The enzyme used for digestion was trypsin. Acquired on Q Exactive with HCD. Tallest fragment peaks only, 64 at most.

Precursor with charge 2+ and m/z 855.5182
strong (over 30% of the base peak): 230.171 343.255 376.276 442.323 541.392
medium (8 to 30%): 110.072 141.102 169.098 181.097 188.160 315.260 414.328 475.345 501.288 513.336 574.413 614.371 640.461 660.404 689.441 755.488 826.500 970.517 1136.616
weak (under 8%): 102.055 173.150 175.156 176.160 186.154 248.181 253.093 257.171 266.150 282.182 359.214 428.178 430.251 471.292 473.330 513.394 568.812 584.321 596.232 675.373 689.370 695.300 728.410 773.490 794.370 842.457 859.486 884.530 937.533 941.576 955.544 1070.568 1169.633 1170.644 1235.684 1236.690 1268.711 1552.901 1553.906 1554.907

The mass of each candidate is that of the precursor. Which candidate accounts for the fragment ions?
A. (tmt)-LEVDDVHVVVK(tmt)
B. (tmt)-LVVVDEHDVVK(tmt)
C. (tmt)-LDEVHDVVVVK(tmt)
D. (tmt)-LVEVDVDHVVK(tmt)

The answer is B. Count of matched b and y ions: 7 for A, 18 for B, 7 for C and 11 for D.

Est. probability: 0.99
Assignments:
imm E 102.06
imm H 110.07
intact tag 230.17
int(HD) 253.09
a1 315.26
b1 343.26
y1 376.28
a2 414.33
b2 442.32
y2 475.35
a3 513.39
b3 541.39
b8^2 568.81
y3 574.41
b4 640.46
y4 689.44
b5 755.49
y5 826.50
b6 884.53
y6-H2O 937.53
y6 955.54
y7 1070.57
b8 1136.62
y8 1169.63
y8+i 1170.64
b9 1235.68
b9+i 1236.69
y9 1268.71